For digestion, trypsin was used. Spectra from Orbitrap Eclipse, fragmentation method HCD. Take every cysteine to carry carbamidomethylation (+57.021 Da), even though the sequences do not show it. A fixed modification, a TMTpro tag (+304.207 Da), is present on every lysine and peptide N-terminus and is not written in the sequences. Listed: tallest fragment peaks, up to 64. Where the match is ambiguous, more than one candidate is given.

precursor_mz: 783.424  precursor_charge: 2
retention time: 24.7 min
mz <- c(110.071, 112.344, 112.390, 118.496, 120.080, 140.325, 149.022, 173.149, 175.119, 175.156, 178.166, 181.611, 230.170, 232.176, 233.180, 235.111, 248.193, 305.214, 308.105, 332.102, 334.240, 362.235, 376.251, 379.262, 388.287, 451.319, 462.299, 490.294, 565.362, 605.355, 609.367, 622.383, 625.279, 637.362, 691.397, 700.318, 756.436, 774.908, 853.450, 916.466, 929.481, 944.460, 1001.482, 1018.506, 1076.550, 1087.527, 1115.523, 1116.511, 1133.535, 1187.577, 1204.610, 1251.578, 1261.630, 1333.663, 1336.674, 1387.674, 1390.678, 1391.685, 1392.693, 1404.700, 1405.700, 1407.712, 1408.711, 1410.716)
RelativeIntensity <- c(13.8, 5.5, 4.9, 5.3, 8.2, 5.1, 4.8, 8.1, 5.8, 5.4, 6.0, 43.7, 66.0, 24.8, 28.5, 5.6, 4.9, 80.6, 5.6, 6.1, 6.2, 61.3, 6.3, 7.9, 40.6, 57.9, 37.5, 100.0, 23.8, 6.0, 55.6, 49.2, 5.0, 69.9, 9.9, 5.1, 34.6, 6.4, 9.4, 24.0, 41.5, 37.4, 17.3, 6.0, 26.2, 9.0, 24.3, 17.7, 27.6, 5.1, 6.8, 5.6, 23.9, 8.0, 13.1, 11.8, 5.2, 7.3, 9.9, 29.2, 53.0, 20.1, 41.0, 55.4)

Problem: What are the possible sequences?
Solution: GQFFCGNK (very high, 99%)

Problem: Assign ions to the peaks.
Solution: y1 +K (451.32) | y2 +N (565.36) | y3 +G (622.38) | y5 +FC (929.48) | y6 +F (1076.55) | y7 +Q (1204.61) | b1 +G (362.24) | b2 +Q (490.29) | b3 +F (637.36) | b5 +FC (944.46) | b6 +G (1001.48) | b7 +N (1115.52) | y3-NH3 (605.36) | y7-NH3 (1187.58) | a1 (334.24) | a2 (462.30) | a3 (609.37) | a5 (916.47) | a7 (1087.53) | parent-NH3^2+ (774.91) | int. FC (308.11) | int. CGN (332.10) | imm F (120.08) | intact tag (305.21)

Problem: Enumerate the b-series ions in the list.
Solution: b1, b2, b3, b5, b6 and b7.

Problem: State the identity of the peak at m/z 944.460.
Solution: The peak at m/z 944.460 is the ion b5, which here means the first 5 residues (GQFFC), charge 1+.

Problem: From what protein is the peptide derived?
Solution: Protein FRA10AC1 (FRA10AC1, Q70Z53), residues 171 to 178.